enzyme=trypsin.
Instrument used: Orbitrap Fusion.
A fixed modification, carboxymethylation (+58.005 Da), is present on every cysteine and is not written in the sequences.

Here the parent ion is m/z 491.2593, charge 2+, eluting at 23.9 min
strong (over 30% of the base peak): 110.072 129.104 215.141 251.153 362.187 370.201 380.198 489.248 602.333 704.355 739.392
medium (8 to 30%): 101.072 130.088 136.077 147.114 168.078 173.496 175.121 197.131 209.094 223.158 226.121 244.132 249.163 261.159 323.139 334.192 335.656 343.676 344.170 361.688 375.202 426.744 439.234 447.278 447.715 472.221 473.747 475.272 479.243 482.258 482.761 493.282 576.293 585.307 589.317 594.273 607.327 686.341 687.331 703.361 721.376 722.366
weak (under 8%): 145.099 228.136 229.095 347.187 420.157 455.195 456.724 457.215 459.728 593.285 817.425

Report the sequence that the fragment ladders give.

Precursor neutral mass is 980.504 Da (m/z 491.2593, charge state 2+).

y-ion series, C-terminus onward, starting at 19.018 (water plus a proton):
y1 147.114: +128.096 = K
y2 261.159: +114.045 = N
y3 375.202: +114.043 = N
y4 489.248: +114.046 = N
y5 602.333: +113.085 = L/I
y6 739.392: +137.059 = H
How far from the last y ion to MH+? 242.12 = a gap (could be E + L/I, or K + N, or N + Q, in either order)

In the b series, reading runs from the N-terminus and begins at a proton (1.007):
b ion 380.198: +379.191 = an unassigned stretch
b ion 493.282: +113.084 = L/I
b ion 607.327: +114.045 = N
b ion 721.376: +114.049 = N
What remains between the final b ion and the whole peptide (MH+, less water)? 242.12 = a gap (could be E + L/I, or K + N, in either order)

Reading, N- to C-terminus: <242.12>HLNNNK (unresolved stretches are given as masses). L is written for L/I.

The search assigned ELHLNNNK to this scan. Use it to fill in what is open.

Gap 242.12 -> EL (242.127)
The whole peptide comes to 980.504 Da, against 980.504 measured.

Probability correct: 99%
Marked peaks: 147.114 -> y1; 261.159 -> y2; 375.202 -> y3; 489.248 -> y4; 602.333 -> y5; 739.392 -> y6; 370.201 -> y6++; 426.744 -> y7++; 380.198 -> b3; 493.282 -> b4; 607.327 -> b5; 721.376 -> b6; 129.104 -> y1-H2O; 130.088 -> y1-NH3; 244.132 -> y2-NH3; 472.221 -> y4-NH3; 585.307 -> y5-NH3; 722.366 -> y6-NH3; 361.688 -> y6-NH3++; 362.187 -> b3-H2O; 475.272 -> b4-H2O; 589.317 -> b5-H2O; 703.361 -> b6-H2O; 215.141 -> a2; 482.258 -> prec-H2O++; 223.158 -> int LH-CO; 228.136 -> int LN; 229.095 -> int NN; 251.153 -> int LH; 479.243 -> int HLNN; 110.072 -> imm H; 482.761 -> prec-H2O++ isotope